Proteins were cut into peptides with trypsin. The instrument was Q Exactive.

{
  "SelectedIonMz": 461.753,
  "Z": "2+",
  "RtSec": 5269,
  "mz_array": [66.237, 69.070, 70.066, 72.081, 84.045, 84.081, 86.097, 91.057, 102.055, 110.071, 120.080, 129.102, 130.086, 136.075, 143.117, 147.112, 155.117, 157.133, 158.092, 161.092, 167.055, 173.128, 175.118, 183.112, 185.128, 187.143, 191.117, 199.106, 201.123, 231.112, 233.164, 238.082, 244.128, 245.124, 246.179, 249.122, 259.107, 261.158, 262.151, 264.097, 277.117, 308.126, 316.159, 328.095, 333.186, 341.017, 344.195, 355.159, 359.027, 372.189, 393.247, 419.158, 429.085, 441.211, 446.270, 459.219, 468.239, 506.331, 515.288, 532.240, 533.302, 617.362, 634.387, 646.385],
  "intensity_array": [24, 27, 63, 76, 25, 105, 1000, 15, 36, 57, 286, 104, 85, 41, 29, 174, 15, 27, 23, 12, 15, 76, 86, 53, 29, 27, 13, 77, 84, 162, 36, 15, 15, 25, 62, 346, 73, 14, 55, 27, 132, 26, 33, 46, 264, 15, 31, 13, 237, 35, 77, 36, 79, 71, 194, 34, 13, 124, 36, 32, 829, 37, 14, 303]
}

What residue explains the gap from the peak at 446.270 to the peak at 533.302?
It works out to 87.032, which fits serine (S) (residue mass 87.032).

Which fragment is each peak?
84.045 immonium E-H2O, 86.097 immonium L/I, 102.055 a1, 120.080 immonium F, 157.133 int LA-CO, 158.092 y1-NH3, 173.128 int IS-CO, 175.118 y1, 183.112 int IS-H2O, 185.128 int LA, 201.123 int IS, 233.164 int FI-CO, 245.124 y2-NH3, 249.122 a2, 259.107 b2-H2O, 261.158 int FI, 262.151 y2, 277.117 b2, 316.159 y3-NH3, 333.186 y3, 372.189 b3-H2O, 446.270 y4, 459.219 b4-H2O, 515.288 y5-H2O, 533.302 y5, 646.385 y6

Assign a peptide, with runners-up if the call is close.
- EFISLASR	confident

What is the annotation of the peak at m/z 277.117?
The annotation at m/z 277.117 is b2, which stands for the first 2 residues (EF), charge 1+.

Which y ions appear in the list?
y1, y2, y3, y4, y5 and y6.

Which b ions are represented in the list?
b2.

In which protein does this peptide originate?
Mitofusin FZO1 (FZO1, P38297), residues 353 to 360.